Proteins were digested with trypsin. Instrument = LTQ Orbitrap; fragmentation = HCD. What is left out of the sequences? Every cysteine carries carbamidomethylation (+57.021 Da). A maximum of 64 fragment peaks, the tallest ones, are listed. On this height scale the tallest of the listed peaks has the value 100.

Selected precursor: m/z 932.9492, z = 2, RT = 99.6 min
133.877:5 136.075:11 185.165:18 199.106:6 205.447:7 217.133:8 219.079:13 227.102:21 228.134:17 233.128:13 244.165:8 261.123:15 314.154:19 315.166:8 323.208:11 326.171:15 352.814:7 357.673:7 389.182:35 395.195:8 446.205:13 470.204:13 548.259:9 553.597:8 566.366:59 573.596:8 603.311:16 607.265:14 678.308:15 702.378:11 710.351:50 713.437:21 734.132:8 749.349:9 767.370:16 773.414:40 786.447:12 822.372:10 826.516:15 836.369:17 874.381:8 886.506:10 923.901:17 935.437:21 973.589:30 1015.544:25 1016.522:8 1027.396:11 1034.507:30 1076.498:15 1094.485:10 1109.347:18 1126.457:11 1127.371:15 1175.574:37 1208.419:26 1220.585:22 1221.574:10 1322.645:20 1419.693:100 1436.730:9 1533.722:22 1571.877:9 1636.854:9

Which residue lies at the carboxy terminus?
R (arginine).

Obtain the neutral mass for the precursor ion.
Result 1863.884 Da; calc: (m/z − 1.00728) × 2.

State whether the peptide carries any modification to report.
Nope.

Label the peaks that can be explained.
  603.311 y5+
  702.378 y6+
  773.414 y7+
  886.506 y8+
  1015.544 y9+
  1175.574 y10+
  1322.645 y11+
  1419.693 y12+
  710.351 y12++
  1533.722 y13+
  767.370 y13++
  219.079 b2+
  446.205 b4+
  314.154 b3-H2O+
  315.166 internal SIN

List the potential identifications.
MSINPFCEIAVEEAVR
How sure: 0.99

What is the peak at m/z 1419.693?
Peak at m/z 1419.693, assigned y12+: the last 12 residues (PFCEIAVEEAVR), charge 1+.

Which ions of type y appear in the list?
y5, y6, y7, y8, y9, y10, y11, y12 and y13.

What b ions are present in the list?
b2 and b4.

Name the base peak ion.
At m/z 1419.693: y12+, corresponding to the last 12 residues (PFCEIAVEEAVR), charge 1+.